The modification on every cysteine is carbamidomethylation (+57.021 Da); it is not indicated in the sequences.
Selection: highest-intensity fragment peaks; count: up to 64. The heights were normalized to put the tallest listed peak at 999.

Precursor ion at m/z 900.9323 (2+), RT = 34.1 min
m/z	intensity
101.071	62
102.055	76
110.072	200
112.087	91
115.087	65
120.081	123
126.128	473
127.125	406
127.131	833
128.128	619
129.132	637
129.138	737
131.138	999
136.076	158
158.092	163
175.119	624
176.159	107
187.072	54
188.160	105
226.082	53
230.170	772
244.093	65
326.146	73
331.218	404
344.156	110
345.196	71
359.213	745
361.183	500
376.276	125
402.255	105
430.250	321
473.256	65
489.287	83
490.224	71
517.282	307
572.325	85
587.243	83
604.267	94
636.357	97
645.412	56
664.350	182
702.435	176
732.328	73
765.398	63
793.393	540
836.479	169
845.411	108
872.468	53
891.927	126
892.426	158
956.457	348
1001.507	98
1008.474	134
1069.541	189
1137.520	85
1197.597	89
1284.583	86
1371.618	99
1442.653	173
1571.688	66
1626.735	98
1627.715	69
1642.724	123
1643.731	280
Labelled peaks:
175.119 y1 +R
361.183 y3 +GE
490.224 y4 +E
604.267 y5 +N
732.328 y6 +Q
845.411 y7 +L
1008.474 y8 +Y
1137.520 y9 +E
1284.583 y10 +F
1371.618 y11 +S
1442.653 y12 +A
1571.688 y13 +E
1626.735 b14
158.092 y1-NH3
344.156 y3-NH3
587.243 y5-NH3
891.927 p-H2O 2+
101.071 Q immonium
102.055 E immonium
112.087 R-NH3 immonium
120.081 F immonium
136.076 Y immonium
892.426 p-H2O 2+ 13C
Top hit: TKEASFEYLQNEGER - fairly confident, 90%
Modified residues: none; Bonds covered: 12 of 14; Precursor neutral mass: 1799.850 Da

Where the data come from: Material from Homo sapiens was analysed. Human lung cancer cell line U1810 was transfected with a miR-372-3p mimic (AAGUGC seed motif) or a control siRNA, in biological triplicate. Proteome changes were measured by TMT-10plex labelling with HiRIEF fractionation to find targets of AAGUGC-microRNAs. Conditions of this sample: strain: U1810; material: lung cancer cell line cells; time: 32 h after transfection; method: TMT-10plex, HiRIEF, Q Exactive. Acquired with HCD fragmentation.